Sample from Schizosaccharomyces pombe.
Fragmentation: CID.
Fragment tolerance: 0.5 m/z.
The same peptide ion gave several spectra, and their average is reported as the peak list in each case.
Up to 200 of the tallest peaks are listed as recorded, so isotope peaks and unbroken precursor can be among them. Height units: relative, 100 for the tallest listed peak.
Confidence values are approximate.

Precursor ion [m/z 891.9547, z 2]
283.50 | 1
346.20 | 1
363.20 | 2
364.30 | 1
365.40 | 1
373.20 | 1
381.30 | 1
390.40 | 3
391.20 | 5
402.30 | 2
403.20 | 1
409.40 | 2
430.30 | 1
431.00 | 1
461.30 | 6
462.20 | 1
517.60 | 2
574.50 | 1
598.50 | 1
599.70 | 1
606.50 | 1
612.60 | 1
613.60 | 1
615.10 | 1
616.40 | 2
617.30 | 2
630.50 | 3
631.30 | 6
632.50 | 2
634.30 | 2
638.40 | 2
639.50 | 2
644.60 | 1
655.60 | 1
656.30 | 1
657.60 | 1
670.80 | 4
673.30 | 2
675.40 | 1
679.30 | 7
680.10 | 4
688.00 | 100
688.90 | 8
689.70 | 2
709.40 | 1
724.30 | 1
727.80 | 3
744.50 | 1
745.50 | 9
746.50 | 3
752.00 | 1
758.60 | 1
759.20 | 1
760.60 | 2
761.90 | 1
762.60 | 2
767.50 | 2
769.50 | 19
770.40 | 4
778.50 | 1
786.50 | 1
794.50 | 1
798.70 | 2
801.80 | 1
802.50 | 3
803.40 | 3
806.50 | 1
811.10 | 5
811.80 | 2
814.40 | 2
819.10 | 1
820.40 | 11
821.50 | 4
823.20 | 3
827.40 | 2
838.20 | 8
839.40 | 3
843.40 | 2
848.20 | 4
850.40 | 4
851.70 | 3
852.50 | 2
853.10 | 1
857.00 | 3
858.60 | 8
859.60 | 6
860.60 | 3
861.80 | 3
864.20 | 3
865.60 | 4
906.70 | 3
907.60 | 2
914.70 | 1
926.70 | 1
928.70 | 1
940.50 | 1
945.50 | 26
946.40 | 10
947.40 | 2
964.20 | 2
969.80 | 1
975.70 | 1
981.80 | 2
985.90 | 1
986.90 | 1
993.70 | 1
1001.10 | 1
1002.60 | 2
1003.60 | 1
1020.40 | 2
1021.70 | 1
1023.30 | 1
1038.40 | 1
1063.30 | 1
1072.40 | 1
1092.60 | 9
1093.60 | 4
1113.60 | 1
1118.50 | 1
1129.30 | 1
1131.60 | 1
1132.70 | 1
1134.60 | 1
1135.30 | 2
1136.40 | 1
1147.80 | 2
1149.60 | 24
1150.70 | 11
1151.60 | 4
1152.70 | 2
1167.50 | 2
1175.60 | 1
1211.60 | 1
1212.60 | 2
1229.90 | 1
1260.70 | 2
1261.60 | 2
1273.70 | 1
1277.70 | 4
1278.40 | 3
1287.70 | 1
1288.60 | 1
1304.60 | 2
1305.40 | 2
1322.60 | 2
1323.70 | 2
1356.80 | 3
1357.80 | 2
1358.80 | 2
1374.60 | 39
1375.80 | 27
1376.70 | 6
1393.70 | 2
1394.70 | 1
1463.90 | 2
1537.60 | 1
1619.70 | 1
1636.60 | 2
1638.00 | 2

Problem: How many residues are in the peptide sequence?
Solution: It has 18 residues.

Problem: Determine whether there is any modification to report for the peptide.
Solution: Modifications to report: none.

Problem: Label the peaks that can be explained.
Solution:
390.40  y4
391.20  b4-H2O
461.30  y5
462.20  y5 isotope
616.40  b6-H2O
631.30  y7
639.50  y13++
673.30  b7-H2O
688.00  y14++
745.50  y8
746.50  y8 isotope
769.50  y15++
820.40  b8-H2O
838.20  b8
858.60  y9
859.60  y9 isotope
945.50  y10
946.40  y10 isotope
1020.40  b10-H2O
1092.60  y11
1093.60  y11 isotope
1149.60  y12
1150.70  y12 isotope
1260.70  y13-NH3
1261.60  y13-NH3 isotope
1277.70  y13
1356.80  y14-H2O
1374.60  y14
1636.60  b17

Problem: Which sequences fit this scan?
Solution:
#1 SGTYPQGFSLNGIASGVK | high, 99%

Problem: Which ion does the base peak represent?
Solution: The peak at m/z 688.00 comes from y14++, that is, the last 14 residues (PQGFSLNGIASGVK), charge 2+.

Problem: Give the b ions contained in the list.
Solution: b8 and b17.

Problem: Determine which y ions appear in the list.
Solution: y4, y5, y7, y8, y9, y10, y11, y12, y13, y14 and y15.